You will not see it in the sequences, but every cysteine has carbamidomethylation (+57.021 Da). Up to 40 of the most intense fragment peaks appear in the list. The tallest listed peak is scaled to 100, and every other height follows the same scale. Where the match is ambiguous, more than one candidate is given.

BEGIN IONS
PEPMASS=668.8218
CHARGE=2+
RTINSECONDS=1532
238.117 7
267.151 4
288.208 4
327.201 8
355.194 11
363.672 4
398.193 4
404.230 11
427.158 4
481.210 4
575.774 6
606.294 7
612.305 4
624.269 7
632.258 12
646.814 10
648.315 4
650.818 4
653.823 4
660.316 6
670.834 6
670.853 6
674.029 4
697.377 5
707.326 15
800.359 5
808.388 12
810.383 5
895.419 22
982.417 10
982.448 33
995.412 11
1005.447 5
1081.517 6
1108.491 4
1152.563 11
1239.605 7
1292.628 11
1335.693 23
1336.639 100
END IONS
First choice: PSAVSSTTSDAWK
How sure: 0.99
PTMs: none
Theoretical neutral mass: 1335.6307 Da
Mass error: -1.2 ppm
Share of listed intensity explained: 61%
Backbone bonds with an ion: 9 of 12
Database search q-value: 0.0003
Protein match: Carboxypeptidase S (CCNA_00773, A0A0H3C6J6)
Location: 400-412
Species: Caulobacter vibrioides
Cleavage: one end was not made by the enzyme
Stretches of unproven order: S9-D10, A11-K13
Assigned peaks:
  238.117 b3-H2O
  327.201 a4
  355.194 b4
  404.230 y3
  606.294 y5
  612.305 b7-H2O
  660.316 precursor-NH3 2+
  707.326 y6
  808.388 y7
  895.419 y8
  982.448 y9
  1081.517 y10
  1152.563 y11
  1239.605 y12
  1336.639 precursor

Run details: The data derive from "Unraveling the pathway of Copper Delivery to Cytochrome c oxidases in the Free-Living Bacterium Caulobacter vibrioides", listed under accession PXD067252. Origin (species): Caulobacter vibrioides NA1000. Sample conditions: strain: NA1000; material: whole cells. Proteolytic enzyme: trypsin. Acquisition was done on timsTOF Pro.